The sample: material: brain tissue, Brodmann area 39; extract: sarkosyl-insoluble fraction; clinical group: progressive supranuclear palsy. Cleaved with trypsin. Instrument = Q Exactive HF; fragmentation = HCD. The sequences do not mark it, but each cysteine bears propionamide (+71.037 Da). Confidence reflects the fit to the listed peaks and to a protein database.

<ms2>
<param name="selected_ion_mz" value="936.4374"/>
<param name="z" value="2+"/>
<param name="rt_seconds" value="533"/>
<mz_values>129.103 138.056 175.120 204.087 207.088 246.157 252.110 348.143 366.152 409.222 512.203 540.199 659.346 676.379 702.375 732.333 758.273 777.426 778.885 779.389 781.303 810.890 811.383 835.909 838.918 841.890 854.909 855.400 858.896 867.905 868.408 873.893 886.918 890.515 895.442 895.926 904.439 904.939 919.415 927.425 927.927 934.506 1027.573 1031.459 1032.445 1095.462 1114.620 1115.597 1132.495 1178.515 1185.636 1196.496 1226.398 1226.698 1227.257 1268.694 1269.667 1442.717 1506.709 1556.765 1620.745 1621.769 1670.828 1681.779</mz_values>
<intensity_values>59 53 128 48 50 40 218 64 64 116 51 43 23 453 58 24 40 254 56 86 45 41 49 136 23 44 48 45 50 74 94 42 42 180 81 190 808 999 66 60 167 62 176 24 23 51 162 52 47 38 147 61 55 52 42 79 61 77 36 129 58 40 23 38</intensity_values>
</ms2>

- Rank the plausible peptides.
  - HNNCM[Oxidation]ASHLTPAVYAR [near certain]

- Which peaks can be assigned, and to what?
  175.12: y1; 246.16: y2; 252.11: b2; 348.14: b3-H2O; 366.15: b3; 409.22: y3; 512.20: a4; 540.20: b4; 659.35: y6-NH3; 676.38: y6; 732.33: b13(2+); 758.27: b6; 777.43: y7; 778.89: y14-CH4SO(2+); 779.39: y14-CH4SO(2+)+i; 781.30: b7-CH4SO; 810.89: y14(2+); 835.91: y15-CH4SO(2+); 858.90: y15-H2O(2+); 867.91: y15(2+); 868.41: y15(2+)+i; 890.52: y8; 904.44: p-CH4SO(2+); 904.94: p-CH4SO(2+)+i; 927.43: p-H2O(2+); 927.93: p-NH3(2+); 1027.57: y9; 1095.46: b9; 1114.62: y10; 1132.50: b10-CH4SO; 1185.64: y11; 1196.50: b10; 1442.72: y13-CH4SO; 1506.71: y13; 1556.77: y14-CH4SO; 1620.75: y14

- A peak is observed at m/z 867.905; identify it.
  m/z 867.905 represents y15(2+), namely the last 15 residues (NNCMASHLTPAVYAR), charge 2+.

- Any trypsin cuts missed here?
  None present.

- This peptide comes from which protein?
  Creatine kinase U-type, mitochondrial (CKMT1A, P12532), residues 59 to 74.

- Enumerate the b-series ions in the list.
  b2, b3, b4, b6, b9, b10 and b13.